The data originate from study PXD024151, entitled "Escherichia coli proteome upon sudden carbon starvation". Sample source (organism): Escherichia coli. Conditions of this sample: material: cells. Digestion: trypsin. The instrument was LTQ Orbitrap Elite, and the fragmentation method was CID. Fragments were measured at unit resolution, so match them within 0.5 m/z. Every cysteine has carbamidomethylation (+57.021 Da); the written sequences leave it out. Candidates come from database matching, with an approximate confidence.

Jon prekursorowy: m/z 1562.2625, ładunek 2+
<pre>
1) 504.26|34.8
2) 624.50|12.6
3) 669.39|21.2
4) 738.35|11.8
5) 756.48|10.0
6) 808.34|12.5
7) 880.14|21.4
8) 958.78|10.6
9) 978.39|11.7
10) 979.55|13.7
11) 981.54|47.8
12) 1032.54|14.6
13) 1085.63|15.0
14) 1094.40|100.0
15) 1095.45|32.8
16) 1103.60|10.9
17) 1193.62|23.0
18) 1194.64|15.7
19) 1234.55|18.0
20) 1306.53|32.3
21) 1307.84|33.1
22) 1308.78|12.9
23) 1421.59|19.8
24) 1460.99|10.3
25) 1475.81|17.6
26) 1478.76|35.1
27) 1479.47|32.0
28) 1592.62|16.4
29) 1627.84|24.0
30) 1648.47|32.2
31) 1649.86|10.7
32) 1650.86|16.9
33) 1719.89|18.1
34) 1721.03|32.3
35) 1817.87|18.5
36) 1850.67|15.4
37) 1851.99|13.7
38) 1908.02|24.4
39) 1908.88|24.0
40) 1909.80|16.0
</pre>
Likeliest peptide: LGAALGADPATFMGMAGLGDLVLTCTDNQSR (confidence 0.90)
Formula: C131H215N37O45S3
Monoisotopic mass: 3122.4835 Da
Precursor error: +8.6 ppm
Intensity explained: 65%
Cleavages seen: 14 of 30
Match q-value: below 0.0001
Organism: Escherichia coli
Order not shown by the fragments: L1-D8, P9-F12, G17-L18, C25-D27, N28-R31
Peak labels: 504.26 = y4 | 669.39 = b8 | 738.35 = a9 | 880.14 = y7 | 981.54 = y8 | 1085.63 = b12 | 1094.40 = y9 | 1095.45 = y9 isotope | 1193.62 = y10 | 1194.64 = y10 isotope | 1306.53 = y11 | 1421.59 = y12 | 1475.81 = b16 | 1478.76 = y13 | 1627.84 = b18-H2O | 1648.47 = y15 | 1719.89 = y16 | 1817.87 = b20 | 1850.67 = y17 | 1908.02 = y18 | 1908.88 = y18 isotope